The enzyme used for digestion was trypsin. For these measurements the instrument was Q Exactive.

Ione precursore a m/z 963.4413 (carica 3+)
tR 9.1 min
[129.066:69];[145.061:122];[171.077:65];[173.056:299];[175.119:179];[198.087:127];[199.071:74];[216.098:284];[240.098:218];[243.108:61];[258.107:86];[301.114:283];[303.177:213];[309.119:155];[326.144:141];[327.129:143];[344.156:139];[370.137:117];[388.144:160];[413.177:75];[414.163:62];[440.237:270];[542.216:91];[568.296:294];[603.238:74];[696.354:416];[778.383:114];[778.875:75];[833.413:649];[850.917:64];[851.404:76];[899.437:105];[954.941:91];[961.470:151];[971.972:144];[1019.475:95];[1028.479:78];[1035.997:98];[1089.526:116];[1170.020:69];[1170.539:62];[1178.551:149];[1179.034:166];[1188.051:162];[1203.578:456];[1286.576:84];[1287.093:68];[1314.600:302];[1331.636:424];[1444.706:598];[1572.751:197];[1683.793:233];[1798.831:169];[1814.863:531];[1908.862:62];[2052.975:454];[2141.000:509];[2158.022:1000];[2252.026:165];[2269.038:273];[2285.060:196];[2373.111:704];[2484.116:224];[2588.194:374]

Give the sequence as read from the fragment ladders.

For precursor m/z 963.4413 and charge 3+: neutral mass 2887.302 Da.

y series | from C-terminus | start H2O + H+ (19.018):
y1 175.119: +156.101 = R
y2 303.177: +128.058 = Q
y3 440.237: +137.060 = H
y4 568.296: +128.059 = Q
y5 696.354: +128.058 = Q
y6 833.413: +137.059 = H
y7 961.470: +128.057 = Q
y8 1089.526: +128.056 = Q
y9 1203.578: +114.052 = N
y10 1331.636: +128.058 = Q
y11 1444.706: +113.070 = L/I
y(n) 1814.863: +370.157 = an unread stretch
y(n) 2158.022: +343.159 = an unread stretch
y(n) 2373.111: +215.089 = possibly N + T, or Q + S (order not shown)
y(n) 2588.194: +215.083 = possibly N + T, or Q + S (order not shown)
Gap from the last y ion to MH+: 300.12 = possibly H + Y, or N + W (order not shown)

b-ion ladder, read starting at the N-terminus, from a single proton (1.007):
b(n) 173.056: +172.049 = possibly D + G (order not shown)
b(n) 301.114: +128.058 = Q
b(n) 388.144: +87.030 = S
b(n) 603.238: +215.094 = possibly N + T, or Q + S (order not shown)

Joining the ladders at b 388.144 and y 2373.111: 128.06 = Q
Joining the ladders at b 603.238 and y 2373.111: 87.03 = S
Joining the ladders at b 603.238 and y 2158.022: 128.06 = Q

So far the sequence reads [gap 172.049]QSQSQ[gap 343.159][gap 370.157]LQNQQHQQHQR, with masses in place of the unread parts. Each L may be isoleucine.

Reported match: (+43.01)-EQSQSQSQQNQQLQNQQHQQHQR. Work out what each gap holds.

- (+43.01)-E: calculated 172.048, observed 172.049
- SQQ: calculated 343.149, observed 343.159
- NQQ: calculated 370.160, observed 370.157
Whole peptide: calculated 2887.305 Da, measured 2887.302.

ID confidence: 90%
Peak identities: [(145.06, "a1"), (173.06, "b1"), (175.12, "y1"), (198.09, "int. QS-H2O"), (216.10, "int. QS"), (243.11, "int. QN"), (301.11, "b2"), (303.18, "y2"), (326.14, "int. QSQ-H2O"), (344.16, "int. QSQ"), (370.14, "b3-H2O"), (388.14, "b3"), (440.24, "y3"), (568.30, "y4"), (603.24, "b5"), (696.35, "y5"), (778.38, "y12-NH3++"), (833.41, "y6"), (850.92, "y13++"), (899.44, "y14-NH3++"), (961.47, "y7"), (971.97, "y15++"), (1036.00, "y16++"), (1089.53, "y8"), (1178.55, "y19-NH3++"), (1203.58, "y9"), (1314.60, "y10-NH3"), (1331.64, "y10"), (1444.71, "y11"), (1683.79, "y13-NH3"), (1814.86, "y14"), (2141.00, "y17-NH3"), (2158.02, "y17"), (2269.04, "y18-NH3"), (2373.11, "y19"), (2484.12, "y20-NH3"), (2588.19, "y21")]